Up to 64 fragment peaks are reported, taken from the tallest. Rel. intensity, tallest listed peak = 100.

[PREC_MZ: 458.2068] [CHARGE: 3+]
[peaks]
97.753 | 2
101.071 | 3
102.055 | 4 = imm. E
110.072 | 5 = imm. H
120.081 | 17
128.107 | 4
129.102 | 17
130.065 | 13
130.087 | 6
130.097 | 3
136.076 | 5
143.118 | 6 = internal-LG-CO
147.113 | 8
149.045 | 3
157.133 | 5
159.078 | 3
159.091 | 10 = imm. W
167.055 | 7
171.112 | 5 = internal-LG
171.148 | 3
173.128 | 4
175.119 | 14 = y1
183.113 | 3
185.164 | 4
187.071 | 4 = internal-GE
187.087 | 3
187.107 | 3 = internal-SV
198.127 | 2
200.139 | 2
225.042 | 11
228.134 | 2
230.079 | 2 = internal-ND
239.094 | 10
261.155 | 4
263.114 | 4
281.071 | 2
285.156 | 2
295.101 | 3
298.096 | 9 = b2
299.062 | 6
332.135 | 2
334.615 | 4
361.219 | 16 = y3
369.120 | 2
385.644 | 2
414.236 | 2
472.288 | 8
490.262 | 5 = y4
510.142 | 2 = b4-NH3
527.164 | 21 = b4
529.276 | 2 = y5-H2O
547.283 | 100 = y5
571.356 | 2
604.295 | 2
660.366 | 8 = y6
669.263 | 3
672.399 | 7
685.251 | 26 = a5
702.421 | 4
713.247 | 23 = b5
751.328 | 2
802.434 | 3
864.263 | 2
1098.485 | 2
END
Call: C(cam)HNDWLGESVR - confident
Chemical formula: C57H85N19O19S | Precursor error: -0.3 ppm | Protein: Peptidoglycan hydrolase (SAMN05444388_11381, A0A1M5UBY8) | Residues: 127-137

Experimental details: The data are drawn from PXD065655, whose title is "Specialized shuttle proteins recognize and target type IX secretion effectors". Material from Flavobacterium johnsoniae was analysed. Conditions of this sample: strain: CJ1827 (streptomycin-resistant derivative of ATCC 17061); material: cell lysate; medium: Casitone Yeast Extract (CYE); extract: anti-GFP co-immunoprecipitation after DSSO cross-linking. Proteins were subjected to digestion with trypsin. The data come from Q Exactive Plus. The software merged each recognised isotope cluster into one peak at charge 1.